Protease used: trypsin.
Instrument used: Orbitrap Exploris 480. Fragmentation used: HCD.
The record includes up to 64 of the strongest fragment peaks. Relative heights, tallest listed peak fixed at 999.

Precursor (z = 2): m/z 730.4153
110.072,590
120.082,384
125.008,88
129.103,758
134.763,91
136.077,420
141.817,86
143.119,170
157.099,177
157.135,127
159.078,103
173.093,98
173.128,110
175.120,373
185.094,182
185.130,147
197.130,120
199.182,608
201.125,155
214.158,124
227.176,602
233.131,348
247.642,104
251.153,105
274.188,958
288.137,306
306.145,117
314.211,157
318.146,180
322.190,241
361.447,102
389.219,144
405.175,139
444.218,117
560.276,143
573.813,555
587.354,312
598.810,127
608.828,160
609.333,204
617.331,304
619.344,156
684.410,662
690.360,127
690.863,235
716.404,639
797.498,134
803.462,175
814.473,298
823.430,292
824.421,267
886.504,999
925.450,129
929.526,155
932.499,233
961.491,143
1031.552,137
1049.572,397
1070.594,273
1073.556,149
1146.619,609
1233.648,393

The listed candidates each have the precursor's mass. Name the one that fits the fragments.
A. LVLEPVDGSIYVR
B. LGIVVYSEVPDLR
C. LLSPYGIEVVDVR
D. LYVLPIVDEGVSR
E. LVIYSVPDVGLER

Final answer: C, LLSPYGIEVVDVR.

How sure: 0.99
What each peak is: 886.504 y8, 274.188 y2, 716.404 y6, 1146.619 y10, 199.182 a2, 227.176 b2, 573.813 y10++, 136.077 imm. Y, 1049.572 y9, 1233.648 y11, 175.120 y1, 587.354 y5, 617.331 y11++, 185.094 int SP, 318.146 int PYG, 157.099 int SP-CO, 314.211 b3, 201.125 int LS, 389.219 y3, 560.276 int PYGIE, 1031.552 y9-H2O, 173.128 int LS-CO